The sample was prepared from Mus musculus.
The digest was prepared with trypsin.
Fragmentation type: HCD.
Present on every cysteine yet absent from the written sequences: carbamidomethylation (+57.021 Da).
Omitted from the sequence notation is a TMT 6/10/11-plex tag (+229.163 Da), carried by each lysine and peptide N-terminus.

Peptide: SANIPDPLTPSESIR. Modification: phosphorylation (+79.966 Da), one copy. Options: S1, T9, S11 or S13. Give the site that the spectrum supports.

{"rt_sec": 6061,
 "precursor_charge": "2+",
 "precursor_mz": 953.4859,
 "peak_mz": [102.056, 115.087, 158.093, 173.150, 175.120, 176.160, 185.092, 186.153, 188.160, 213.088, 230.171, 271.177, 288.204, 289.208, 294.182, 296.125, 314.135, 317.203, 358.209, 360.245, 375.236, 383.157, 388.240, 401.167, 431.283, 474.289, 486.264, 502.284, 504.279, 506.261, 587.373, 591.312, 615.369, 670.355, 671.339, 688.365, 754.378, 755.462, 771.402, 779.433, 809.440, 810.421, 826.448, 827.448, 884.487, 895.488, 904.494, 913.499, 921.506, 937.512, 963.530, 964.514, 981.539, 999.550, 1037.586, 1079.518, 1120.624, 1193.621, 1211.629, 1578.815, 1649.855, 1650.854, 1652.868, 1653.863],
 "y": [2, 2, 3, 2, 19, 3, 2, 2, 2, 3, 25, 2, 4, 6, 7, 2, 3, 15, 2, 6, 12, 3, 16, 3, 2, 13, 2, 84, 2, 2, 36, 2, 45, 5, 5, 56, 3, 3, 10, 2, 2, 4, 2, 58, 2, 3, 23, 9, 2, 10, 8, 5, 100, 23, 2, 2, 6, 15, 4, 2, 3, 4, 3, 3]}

Supporting ion data: y5 at 591.312 and y6 at 688.365. Fit: T9, not S11. A fit to y3 at 375.236, y4 at 504.279 and y6 at 688.365 is obtained with T9 and not with S13. Agreement with b3 at 502.284, b4 at 615.369 and b6 at 827.448 is found for T9 but not for S1. It is on T9, making the peptide SANIPDPLT(ph)PSESIR.

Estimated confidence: 0.99
Ion assignments: 981.54 (y9-98) | 502.28 (b3) | 827.45 (b6) | 688.37 (y6) | 615.37 (b4) | 587.37 (a4) | 230.17 (intact tag) | 904.49 (precursor-98^2+) | 175.12 (y1) | 388.24 (b2) | 317.20 (b1) | 1193.62 (y11-98) | 474.29 (a3) | 375.24 (y3) | 771.40 (y7-98) | 360.25 (a2) | 289.21 (a1) | 1120.62 (b9-98) | 670.36 (y6-18) | 671.34 (y6-17) | 810.42 (b6-17) | 288.20 (y2) | 213.09 (int PD) | 158.09 (y1-17) | 401.17 (int PSES) | 314.14 (int PSE) | 504.28 (y4) | 809.44 (b6-18) | 296.13 (int PSE-18) | 1079.52 (y9) | 358.21 (y3-17) | 486.26 (y4-18) | 102.06 (immonium E) | 185.09 (int PS) | 884.49 (y8-98) | 591.31 (y5) | 271.18 (y2-17) | 1037.59 (b8)